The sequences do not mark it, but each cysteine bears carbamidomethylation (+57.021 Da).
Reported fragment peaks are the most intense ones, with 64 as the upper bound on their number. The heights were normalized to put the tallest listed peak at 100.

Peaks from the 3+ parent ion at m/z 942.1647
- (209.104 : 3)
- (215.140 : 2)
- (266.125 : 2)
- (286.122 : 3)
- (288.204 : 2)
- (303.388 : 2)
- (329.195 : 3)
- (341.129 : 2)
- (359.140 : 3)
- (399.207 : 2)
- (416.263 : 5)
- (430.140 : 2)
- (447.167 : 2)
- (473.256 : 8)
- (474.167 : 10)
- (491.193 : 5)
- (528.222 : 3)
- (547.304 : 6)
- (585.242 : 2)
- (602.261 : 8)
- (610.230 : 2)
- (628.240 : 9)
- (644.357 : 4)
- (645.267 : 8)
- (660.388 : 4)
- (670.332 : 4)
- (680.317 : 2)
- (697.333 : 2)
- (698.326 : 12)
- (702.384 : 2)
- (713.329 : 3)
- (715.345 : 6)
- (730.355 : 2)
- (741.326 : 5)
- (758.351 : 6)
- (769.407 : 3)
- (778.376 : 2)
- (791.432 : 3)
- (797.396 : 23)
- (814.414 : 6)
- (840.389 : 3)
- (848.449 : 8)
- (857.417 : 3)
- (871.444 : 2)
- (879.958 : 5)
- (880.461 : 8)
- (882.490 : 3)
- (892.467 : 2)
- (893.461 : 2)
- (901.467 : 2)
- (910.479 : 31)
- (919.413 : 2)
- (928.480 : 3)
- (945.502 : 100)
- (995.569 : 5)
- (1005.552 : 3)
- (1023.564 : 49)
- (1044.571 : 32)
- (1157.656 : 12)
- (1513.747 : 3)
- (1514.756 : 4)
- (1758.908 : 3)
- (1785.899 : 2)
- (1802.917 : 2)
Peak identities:
945.502 → y9+
1023.564 → b10+
1044.571 → y10+
910.479 → b9+
797.396 → b8+
698.326 → b7+
1157.656 → y11+
474.167 → internal PTCD
473.256 → y9++
645.267 → internal PTCDK[Carbamyl]
848.449 → y8+
547.304 → y5+
758.351 → internal PTCDK[Carbamyl]I
995.569 → a10+
416.263 → y4+
670.332 → a7+
660.388 → y6+
928.480 → y9-NH3+
209.104 → b2+
882.490 → a9+
1005.552 → b10-H2O+
528.222 → b5+
791.432 → y7+
286.122 → internal PGM
359.140 → internal PTC
341.129 → internal PTC-H2O
447.167 → internal CDK[Carbamyl]
399.207 → internal PGMI
585.242 → b6+
266.125 → b3+
288.204 → y2+
901.467 → y16++
680.317 → b7-H2O+
892.467 → b9-H2O+
Candidate: AHGFDGLVLIPTCDK[Carbamyl]IVPGMIMGALR
P(correct): 0.45
Runners-up: AHGFDGLVLIPTCDK[Carbamyl]IVPGMIMGAIR (0.45)
The sequence fits with Ile and with Leu.

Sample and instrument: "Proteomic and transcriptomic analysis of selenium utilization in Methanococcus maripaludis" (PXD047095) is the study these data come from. organism=Methanococcus maripaludis. The study asks which genes and proteins of the methanogenic archaeon Methanococcus maripaludis respond to selenium supply. Five replicate cultures grown with selenite (culture 0) were serially passaged eight times in selenium-free medium (cultures 1 to 8), and the proteome and transcriptome of selenium-adequate and selenium-depleted cells were compared. Selenium sources and putative transporter mutants were further tested with a reporter strain. Cell pellets lysed in urea/thiourea, reduced with DTT, alkylated with iodoacetamide, trypsin digested, ZipTip C18 desalted; nanoLC on Acclaim PepMap C18 with label-free DDA on a Q Exactive HF via NanoMate. Sample details: strain: JJ (DSM 2067); genome: CP026606; material: cells; medium: McSe medium. The sample was digested using trypsin. Which fragmentation method? HCD.